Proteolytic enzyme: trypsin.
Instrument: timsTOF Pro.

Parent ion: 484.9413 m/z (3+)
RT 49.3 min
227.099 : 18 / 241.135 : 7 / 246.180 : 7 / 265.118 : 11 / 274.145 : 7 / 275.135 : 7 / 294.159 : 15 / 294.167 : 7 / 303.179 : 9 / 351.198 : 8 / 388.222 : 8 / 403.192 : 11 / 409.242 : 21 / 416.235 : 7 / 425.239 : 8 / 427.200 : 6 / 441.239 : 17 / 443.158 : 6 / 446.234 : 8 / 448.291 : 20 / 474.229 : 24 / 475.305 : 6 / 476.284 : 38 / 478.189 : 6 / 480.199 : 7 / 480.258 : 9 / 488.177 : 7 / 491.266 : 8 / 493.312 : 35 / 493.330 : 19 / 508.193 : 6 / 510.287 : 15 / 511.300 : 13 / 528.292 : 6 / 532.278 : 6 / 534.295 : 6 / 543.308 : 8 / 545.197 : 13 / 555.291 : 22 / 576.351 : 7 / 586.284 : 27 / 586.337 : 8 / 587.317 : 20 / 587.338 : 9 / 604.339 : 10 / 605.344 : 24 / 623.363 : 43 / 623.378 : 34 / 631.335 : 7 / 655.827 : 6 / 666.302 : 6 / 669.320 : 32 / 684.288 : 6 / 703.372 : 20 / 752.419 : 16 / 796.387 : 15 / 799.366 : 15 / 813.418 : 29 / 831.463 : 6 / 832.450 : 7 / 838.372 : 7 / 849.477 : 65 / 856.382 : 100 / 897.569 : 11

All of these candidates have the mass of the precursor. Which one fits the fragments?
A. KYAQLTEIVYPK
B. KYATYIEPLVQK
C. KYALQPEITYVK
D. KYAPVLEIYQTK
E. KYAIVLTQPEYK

Answer: C
Matched b and y ion counts: 4 for A, 0 for B, 10 for C, 0 for D and 1 for E.

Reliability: confident
Identified fragments: 849.477 (y7), 476.284 (b4), 623.378 (y5), 813.418 (b7-NH3), 409.242 (y3), 587.317 (b5-NH3), 448.291 (a4), 752.419 (y6), 294.159 (b5-NH3 2+), 510.287 (y4), 604.339 (b5), 480.258 (y8-H2O 2+), 425.239 (y7 2+), 351.198 (b6 2+), 586.337 (b5-H2O), 246.180 (y2), 275.135 (b2-NH3), 416.235 (y7-H2O 2+), 576.351 (a5), 832.450 (y7-NH3), 831.463 (y7-H2O)